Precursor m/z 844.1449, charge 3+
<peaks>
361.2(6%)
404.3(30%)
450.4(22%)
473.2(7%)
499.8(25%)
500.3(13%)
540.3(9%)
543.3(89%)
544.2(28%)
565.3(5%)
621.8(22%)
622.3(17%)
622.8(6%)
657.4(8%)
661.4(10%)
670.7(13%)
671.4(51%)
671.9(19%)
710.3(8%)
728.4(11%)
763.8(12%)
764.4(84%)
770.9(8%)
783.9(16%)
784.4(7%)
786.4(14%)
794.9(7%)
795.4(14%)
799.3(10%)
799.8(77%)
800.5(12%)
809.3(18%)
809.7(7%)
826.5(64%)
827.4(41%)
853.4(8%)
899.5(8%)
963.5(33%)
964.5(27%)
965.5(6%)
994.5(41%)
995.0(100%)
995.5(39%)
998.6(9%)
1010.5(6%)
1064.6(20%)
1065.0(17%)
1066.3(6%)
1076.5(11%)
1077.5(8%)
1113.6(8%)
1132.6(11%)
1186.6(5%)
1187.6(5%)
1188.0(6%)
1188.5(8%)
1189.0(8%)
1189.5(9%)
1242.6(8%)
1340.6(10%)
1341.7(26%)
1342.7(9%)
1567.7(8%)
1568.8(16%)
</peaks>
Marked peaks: y5 at 543.3, y8 +PAD at 826.5, y9 +H at 963.5, y10 +L at 1076.5, y11 +L at 1189.5, b1 +(+304.21)-V at 404.3, b4 +PGV at 657.4, b5 +E at 786.4, b6 +L at 899.5, b6^2 at 450.4, b7 +V at 998.6, b7^2 at 499.8, b8 +D at 1113.6, b9 +E at 1242.6, b9^2 at 621.8, b10 +V at 1341.7, b10^2 at 671.4, b11^2 +L at 728.4, b12^2 +L at 784.4, b16^2 at 995.0, b3-18 at 540.3, y5 13C at 544.2, y8 13C at 827.4, y10 13C at 1077.5, b10 13C at 1342.7
Peptide call: (+304.21)-VPGVELVDEVLLHPADPLTGR
Confidence in the match: very strong
Modified residues: a TMTpro tag on the N-terminus; Molecular formula: C108[13C]7H189N27[15N]2O34; Mass error: +0.1 ppm; Backbone bonds with an ion: 12 of 20; Organism: Streptomyces formicae; Order not fixed by the main ion series: P2-V4, P14-D16, P17-R21

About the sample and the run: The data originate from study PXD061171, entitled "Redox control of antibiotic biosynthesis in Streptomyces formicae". Organism(s): Streptomyces formicae. Conditions of this sample: material: whole-cell biomass; medium: SFM agar; time: 5 days growth. The protein sample was treated with trypsin for digestion. The spectra come from Orbitrap Eclipse, and fragmentation was by CID. Fragment m/z values are accurate only to about 0.5.